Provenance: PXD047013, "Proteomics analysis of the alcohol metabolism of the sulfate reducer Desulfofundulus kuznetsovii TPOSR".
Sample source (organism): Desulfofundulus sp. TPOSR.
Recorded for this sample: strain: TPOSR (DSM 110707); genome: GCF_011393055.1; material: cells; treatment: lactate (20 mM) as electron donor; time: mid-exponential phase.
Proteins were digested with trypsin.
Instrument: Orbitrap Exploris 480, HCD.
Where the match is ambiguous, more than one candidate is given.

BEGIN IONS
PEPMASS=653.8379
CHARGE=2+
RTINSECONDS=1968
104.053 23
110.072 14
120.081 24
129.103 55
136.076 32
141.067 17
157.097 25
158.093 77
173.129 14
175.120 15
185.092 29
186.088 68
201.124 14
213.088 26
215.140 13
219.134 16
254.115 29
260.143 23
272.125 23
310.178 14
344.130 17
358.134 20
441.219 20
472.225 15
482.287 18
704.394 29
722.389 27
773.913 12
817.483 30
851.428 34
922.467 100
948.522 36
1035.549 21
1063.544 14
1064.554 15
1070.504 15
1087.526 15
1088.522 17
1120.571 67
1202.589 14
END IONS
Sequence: SPSIAETLDFAR [confident, 99%]
Precursor neutral mass: 1305.661 Da
Assignments: 120.081 -> imm. F, 157.097 -> a2, 158.093 -> y1-NH3, 175.120 -> y1, 185.092 -> b2, 254.115 -> b3-H2O, 272.125 -> b3, 722.389 -> y6, 851.428 -> y7, 922.467 -> y8, 1035.549 -> y9